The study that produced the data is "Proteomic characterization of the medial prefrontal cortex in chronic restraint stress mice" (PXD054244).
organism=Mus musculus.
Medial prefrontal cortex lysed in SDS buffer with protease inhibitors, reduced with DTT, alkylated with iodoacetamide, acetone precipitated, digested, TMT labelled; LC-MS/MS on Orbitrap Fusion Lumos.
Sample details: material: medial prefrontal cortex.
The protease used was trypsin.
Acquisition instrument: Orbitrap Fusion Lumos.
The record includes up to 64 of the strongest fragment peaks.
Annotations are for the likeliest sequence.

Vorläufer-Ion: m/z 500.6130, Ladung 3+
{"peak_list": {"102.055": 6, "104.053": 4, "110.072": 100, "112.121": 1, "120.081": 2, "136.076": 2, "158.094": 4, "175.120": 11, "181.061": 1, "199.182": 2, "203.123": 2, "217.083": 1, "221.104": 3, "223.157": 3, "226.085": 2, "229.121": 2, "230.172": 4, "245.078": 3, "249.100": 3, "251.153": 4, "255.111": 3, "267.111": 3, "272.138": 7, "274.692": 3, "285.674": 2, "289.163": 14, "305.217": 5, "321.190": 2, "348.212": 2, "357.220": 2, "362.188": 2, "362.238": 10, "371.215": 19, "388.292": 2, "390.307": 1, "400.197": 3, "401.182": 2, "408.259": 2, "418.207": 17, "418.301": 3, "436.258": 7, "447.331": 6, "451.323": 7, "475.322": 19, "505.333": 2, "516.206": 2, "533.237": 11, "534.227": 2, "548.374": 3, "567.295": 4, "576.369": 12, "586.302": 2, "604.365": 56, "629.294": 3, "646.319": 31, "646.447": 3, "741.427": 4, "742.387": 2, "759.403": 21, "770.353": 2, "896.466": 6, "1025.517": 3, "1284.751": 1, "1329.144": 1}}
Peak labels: immonium E (102.055), immonium H (110.072), y1-NH3 (158.094), y1 (175.120), internal DE-CO (217.083), internal HL-CO (223.157), internal LD (229.121), internal DE (245.078), internal EH-H2O (249.100), internal HL (251.153), internal EH (267.111), y2-NH3 (272.138), y2 (289.163), intact tag (305.217), b1 (362.238), b4++ (371.215), y3-H2O (400.197), y3-NH3 (401.182), y3 (418.207), a2 (447.331), b2 (475.322), y4-NH3 (516.206), y4 (533.237), a3 (576.369), b3 (604.365), y5-NH3 (629.294), y5 (646.319), b4 (741.427), y6 (759.403), y7 (896.466), y8 (1025.517)
Likeliest peptide: [+304.2071]-GLEHLLDENR
Conf.: 0.99
Elemental formula: C58[13C]7H107N17[15N]2O21 | Calculated monoisotopic mass: 1498.8064 Da | Explained intensity: 82% | Bonds covered: 9 of 9 | Source protein: Cullin-4A (Cul4a, Q3TCH7) | Protein positions: 306-315 | Organism: Mus musculus | Order not fixed by the main ion series: none